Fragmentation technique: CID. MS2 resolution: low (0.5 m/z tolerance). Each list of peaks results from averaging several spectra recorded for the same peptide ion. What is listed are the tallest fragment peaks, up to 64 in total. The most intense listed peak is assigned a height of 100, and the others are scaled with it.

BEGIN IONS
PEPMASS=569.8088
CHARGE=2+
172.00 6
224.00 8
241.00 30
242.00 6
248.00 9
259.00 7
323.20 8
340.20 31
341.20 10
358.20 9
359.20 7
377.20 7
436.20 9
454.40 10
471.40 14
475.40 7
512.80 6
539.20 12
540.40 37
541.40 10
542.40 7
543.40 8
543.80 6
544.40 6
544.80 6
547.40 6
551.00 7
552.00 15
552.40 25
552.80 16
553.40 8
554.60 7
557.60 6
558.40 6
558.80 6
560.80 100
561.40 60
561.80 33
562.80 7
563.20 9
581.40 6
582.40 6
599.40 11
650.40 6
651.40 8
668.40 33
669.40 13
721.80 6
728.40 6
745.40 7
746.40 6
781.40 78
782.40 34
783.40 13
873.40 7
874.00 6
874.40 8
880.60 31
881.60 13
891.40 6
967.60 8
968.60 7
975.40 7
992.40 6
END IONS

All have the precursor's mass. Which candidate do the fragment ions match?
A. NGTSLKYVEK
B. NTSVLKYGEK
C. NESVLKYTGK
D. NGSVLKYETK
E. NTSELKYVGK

Answer D: NGSVLKYETK.

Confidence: high, 99%
Peaks accounted for:
  377.20 y3
  540.40 y4
  668.40 y5
  781.40 y6
  880.60 y7
  967.60 y8
  512.80 y9^2
  172.00 b2
  259.00 b3
  358.20 b4
  471.40 b5
  599.40 b6
  891.40 b8
  992.40 b9
  650.40 y5-H2O
  651.40 y5-NH3
  241.00 b3-H2O
  340.20 b4-H2O
  581.40 b6-H2O
  582.40 b6-NH3
  745.40 b7-NH3
  873.40 b8-H2O
  874.40 b8-NH3
  560.80 precursor-H2O^2
  541.40 y4 13C
  669.40 y5 13C
  782.40 y6 13C
  881.60 y7 13C